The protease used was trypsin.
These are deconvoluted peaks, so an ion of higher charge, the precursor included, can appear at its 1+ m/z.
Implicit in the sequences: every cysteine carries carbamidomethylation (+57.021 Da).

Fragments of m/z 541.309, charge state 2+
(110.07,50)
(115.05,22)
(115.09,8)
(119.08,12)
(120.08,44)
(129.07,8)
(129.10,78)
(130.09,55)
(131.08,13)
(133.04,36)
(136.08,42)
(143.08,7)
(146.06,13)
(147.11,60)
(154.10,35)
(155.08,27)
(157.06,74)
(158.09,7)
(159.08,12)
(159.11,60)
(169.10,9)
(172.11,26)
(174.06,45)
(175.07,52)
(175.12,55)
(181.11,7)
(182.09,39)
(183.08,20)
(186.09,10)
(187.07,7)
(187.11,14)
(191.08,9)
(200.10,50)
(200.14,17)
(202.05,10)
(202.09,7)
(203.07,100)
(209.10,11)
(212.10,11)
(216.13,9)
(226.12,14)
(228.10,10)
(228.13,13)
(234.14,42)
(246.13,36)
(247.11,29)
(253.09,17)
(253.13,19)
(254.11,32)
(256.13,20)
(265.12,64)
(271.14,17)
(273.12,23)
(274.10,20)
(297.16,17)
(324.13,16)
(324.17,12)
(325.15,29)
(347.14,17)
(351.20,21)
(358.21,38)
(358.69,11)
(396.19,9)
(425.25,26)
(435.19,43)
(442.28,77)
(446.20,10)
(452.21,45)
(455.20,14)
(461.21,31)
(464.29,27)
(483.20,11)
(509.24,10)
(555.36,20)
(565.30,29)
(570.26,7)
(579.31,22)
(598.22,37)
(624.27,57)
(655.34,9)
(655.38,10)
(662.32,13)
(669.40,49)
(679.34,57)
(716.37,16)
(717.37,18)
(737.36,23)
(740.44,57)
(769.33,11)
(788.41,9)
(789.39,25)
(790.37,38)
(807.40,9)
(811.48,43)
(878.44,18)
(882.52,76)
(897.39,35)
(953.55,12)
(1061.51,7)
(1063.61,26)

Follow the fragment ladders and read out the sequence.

Precursor at m/z 541.309 and 2+, hence neutral mass 1080.603 Da.

y series, C-terminal end first, starting from the mass of water plus a proton (19.018):
y1 175.12: +156.10 = R
y? 442.28: +267.16 = a stretch of undetermined residues
y? 555.36: +113.08 = L/I
y? 669.40: +114.04 = N
y? 740.44: +71.04 = A
y? 811.48: +71.04 = A
y? 882.52: +71.04 = A
y? 953.55: +71.03 = A
Gap between the last y ion and the whole peptide (MH+): 128.06 = Q

b ladder (N-terminus first), start = proton (1.007):
b2 200.10: +199.09 = a gap that fits A + Q (order open)
b3 271.14: +71.04 = A

Partial sequence: QAAAANL[267.16 Da]R. L is written for L/I.

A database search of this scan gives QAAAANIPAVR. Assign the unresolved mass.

- PAV: calculated 267.158, observed 267.16
Its calculated mass is 1080.604 Da, and the precursor gives 1080.603.

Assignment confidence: 99%
Explained peaks:
* 158.09 = y1-NH3
* 172.11 = a2
* 175.12 = y1
* 182.09 = b2-H2O
* 183.08 = b2-NH3
* 200.10 = b2
* 253.13 = b3-H2O
* 254.11 = b3-NH3
* 271.14 = b3
* 324.17 = b4-H2O
* 325.15 = b4-NH3
* 396.19 = b5-NH3
* 425.25 = y4-NH3
* 442.28 = y4
* 509.24 = b6-H2O
* 555.36 = y5
* 669.40 = y6
* 740.44 = y7
* 811.48 = y8
* 882.52 = y9
* 953.55 = y10